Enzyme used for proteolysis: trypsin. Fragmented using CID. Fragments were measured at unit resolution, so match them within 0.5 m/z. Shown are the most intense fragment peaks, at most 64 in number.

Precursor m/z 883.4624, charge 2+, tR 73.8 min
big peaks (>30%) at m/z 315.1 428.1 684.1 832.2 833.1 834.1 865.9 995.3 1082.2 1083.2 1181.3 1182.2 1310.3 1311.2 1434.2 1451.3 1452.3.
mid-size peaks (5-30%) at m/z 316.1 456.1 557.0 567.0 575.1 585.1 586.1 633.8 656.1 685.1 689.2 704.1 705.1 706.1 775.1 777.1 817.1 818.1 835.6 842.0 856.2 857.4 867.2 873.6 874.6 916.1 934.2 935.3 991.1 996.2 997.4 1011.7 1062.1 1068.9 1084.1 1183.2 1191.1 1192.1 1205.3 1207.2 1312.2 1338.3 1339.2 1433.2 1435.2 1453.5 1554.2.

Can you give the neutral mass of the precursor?
1764.910 Da, obtained as 2 × (m/z − 1.00728).

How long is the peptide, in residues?
It has 16 residues.

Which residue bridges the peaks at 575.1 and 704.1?
Spacing 129.0 -> glutamate (E), residue mass 129.0.

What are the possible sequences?
* VIGWEVSYGAEFLPAK	99%

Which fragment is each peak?
315.1 y(3)
428.1 y(4)
456.1 b(4)
557.0 a(5) or y(5)-18
567.0 b(5)-18
575.1 y(5)
585.1 b(5)
586.1 b(5) isotope
656.1 a(6)
684.1 b(6)
685.1 b(6) isotope
704.1 y(6)
705.1 y(6) isotope
775.1 y(7)
777.1 y(14)^2
832.2 y(8)
833.1 y(8) isotope
916.1 b(8)-18
934.2 b(8)
935.3 b(8) isotope
991.1 b(9)
995.3 y(9)
996.2 y(9) isotope
1062.1 b(10)
1082.2 y(10)
1083.2 y(10) isotope
1181.3 y(11)
1182.2 y(11) isotope
1191.1 b(11)
1192.1 b(11) isotope
1310.3 y(12)
1338.3 b(12)
1451.3 b(13)

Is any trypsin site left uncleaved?
None present.

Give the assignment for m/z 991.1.
It is b(9) at m/z 991.1: the first 9 residues (VIGWEVSYG), charge 1+.